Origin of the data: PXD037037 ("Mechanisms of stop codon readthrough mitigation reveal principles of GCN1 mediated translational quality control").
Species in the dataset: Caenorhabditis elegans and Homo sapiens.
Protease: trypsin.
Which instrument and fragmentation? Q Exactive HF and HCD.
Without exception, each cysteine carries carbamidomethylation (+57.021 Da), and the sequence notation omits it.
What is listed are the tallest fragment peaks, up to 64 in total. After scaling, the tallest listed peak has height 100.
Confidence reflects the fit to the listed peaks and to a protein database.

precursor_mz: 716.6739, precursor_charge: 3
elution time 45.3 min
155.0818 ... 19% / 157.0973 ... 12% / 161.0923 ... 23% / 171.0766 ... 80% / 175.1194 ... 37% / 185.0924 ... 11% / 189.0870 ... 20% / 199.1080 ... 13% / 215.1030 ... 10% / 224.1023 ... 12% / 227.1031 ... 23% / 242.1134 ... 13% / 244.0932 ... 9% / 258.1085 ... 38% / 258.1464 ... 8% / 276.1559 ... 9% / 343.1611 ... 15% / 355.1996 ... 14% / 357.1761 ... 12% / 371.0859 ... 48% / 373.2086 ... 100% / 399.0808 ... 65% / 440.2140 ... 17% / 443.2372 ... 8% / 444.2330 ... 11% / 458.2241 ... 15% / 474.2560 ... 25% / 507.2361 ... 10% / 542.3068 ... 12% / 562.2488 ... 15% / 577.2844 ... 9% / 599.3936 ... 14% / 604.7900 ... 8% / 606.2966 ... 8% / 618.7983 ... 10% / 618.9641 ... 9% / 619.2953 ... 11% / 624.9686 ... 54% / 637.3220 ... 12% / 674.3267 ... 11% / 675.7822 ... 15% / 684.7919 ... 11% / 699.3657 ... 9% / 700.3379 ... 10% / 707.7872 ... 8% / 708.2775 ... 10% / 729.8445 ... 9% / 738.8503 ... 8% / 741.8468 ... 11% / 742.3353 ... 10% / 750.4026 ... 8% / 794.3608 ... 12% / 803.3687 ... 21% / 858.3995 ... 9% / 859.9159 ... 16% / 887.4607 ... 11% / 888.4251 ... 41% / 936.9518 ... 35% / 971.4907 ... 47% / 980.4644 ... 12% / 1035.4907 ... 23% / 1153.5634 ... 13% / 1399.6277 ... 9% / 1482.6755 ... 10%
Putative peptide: STSPGLEEGHHEHLYTPEK
Conf.: 99%
PTMs: none | Error: +3.7 ppm | Bond coverage: 14 of 18 | Protein match: Innexin-3 (inx-3, Q19746) | Position in protein: 389-407 | Measured neutral mass: 2147.000 Da | Residues whose order the peaks leave open: S1-T2, G9-H10, H11-E12, E18-K19
Fragment ions: int. PG at 155.0818; int. SP-CO at 157.0973; a(2)+ at 161.0923; b(2)-H2O+ at 171.0766; int. SP at 185.0924; b(2)+ at 189.0870; int. TP at 199.1080; int. SPG-H2O at 224.1023; int. PE at 227.1031; int. SPG at 242.1134; b(3)-H2O+ at 258.1085; y(2)-H2O+ at 258.1464; y(2)+ at 276.1559; int. TSPG at 343.1611; y(3)-H2O+ at 355.1996; y(3)+ at 373.2086; y(7)++ at 444.2330; y(4)+ at 474.2560; y(9)++ at 577.2844; y(16)+++ at 624.9686; y(5)+ at 637.3220; y(11)++ at 674.3267; y(12)-H2O++ at 729.8445; y(12)++ at 738.8503; y(6)+ at 750.4026; y(13)-H2O++ at 794.3608; y(13)++ at 803.3687; y(14)++ at 859.9159; y(7)+ at 887.4607; y(15)++ at 888.4251; y(16)++ at 936.9518; y(17)++ at 980.4644; y(9)+ at 1153.5634